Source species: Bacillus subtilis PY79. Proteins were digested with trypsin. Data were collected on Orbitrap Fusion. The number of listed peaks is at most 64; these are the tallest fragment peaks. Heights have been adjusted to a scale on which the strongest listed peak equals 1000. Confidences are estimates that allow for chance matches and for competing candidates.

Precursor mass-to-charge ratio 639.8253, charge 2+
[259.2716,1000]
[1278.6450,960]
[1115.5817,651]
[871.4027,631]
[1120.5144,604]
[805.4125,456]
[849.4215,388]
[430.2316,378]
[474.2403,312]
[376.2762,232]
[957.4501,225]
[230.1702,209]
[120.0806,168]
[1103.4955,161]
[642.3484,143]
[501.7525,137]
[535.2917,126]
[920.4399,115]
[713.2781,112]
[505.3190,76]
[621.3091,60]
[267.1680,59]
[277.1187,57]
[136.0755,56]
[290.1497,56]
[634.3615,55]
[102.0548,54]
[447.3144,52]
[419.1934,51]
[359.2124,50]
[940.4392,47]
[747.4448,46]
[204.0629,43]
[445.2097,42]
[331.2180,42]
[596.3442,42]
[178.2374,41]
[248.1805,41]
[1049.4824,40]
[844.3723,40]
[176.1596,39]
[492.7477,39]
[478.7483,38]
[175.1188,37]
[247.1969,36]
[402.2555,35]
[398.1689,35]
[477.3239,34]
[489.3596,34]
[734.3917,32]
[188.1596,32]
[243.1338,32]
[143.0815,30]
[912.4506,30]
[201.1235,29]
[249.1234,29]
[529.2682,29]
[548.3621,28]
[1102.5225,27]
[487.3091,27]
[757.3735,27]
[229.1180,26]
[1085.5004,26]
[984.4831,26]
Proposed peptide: (tmt)-EDFLDLIY + a sodium ion in place of a proton (+21.982 Da) (site open) - fairly high, 90%
Protein's organism: Bacillus subtilis
Interpreted peaks:
805.4125 y6
920.4399 y7
359.2124 b1
474.2403 b2
621.3091 b3
734.3917 b4
871.4027 b5
984.4831 b6
331.2180 a1
1278.6450 p
398.1689 int(FLD(na))
102.0548 immonium E
120.0806 immonium F
136.0755 immonium Y
230.1702 tag ion